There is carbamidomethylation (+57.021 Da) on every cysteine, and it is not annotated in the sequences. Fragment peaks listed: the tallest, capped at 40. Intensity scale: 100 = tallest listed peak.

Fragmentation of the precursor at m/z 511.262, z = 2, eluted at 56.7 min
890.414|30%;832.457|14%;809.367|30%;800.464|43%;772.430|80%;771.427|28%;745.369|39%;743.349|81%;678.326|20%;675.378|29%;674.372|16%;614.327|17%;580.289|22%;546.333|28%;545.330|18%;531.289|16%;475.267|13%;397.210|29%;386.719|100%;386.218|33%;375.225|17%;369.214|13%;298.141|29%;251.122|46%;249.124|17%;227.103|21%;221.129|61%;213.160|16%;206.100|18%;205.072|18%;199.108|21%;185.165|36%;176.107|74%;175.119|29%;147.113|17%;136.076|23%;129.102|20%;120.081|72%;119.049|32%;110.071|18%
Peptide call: VLMM(+15.99)ELNR [90%]
PTMs: oxidation on M4 | Molecular formula: C42H76N12O13S2 | Theoretical neutral mass: 1020.5096 Da | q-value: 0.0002 | Protein: NADH-quinone oxidoreductase subunit D (nuoD, P9WJH5) | Position in protein: 133-140 | Protein's organism: Mycobacterium tuberculosis | Observed mass: 1020.509 Da
Peak annotations: {"y1": 175.119, "y4": 531.289, "y5": 678.326, "y6": 809.367, "b2": 213.160, "y5-CH4SO": 614.327, "y6-CH4SO": 745.369, "a2": 185.165}
Probable co-eluting peptide: FTPEAVVEK, charge 2, m/z 510.28; its peaks: y1 147.113, b2 249.124, y3 375.225, y5 545.330, y6 674.372, y7 771.427

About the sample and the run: This one is from Mycobacterium tuberculosis H37Rv. Proteolytic enzyme: trypsin. Analysis was carried out on Orbitrap Eclipse.